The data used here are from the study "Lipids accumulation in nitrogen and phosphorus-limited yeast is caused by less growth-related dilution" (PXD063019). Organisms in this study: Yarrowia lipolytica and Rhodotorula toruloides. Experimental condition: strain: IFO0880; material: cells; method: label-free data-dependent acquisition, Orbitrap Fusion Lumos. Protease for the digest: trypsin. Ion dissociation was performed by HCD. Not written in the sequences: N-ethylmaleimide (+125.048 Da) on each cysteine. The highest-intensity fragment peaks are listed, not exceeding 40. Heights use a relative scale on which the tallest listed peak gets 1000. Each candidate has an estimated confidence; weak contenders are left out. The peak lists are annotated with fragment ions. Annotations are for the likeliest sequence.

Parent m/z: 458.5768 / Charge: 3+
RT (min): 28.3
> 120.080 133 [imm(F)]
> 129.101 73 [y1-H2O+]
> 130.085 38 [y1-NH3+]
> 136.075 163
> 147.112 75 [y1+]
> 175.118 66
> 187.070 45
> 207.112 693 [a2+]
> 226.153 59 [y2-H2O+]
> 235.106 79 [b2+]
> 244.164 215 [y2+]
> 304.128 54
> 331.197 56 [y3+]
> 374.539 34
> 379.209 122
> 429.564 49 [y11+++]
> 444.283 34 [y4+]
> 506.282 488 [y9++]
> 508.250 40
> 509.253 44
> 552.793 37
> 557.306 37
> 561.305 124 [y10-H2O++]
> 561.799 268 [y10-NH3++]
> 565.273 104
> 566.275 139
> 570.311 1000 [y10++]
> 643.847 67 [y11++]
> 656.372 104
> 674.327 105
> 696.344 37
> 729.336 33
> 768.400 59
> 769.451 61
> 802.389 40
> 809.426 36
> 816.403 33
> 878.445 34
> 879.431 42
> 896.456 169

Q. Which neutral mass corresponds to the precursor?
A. Take the m/z, subtract 1.00728, multiply what remains by 3, and you get 1372.709 Da.

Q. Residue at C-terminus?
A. K, lysine.

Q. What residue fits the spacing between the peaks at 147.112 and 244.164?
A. The distance between the peaks is 97.052, which fits the residue mass of proline (P), 97.053.

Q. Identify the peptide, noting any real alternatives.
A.
1. SFQGRPQELSPK (prob. 99%)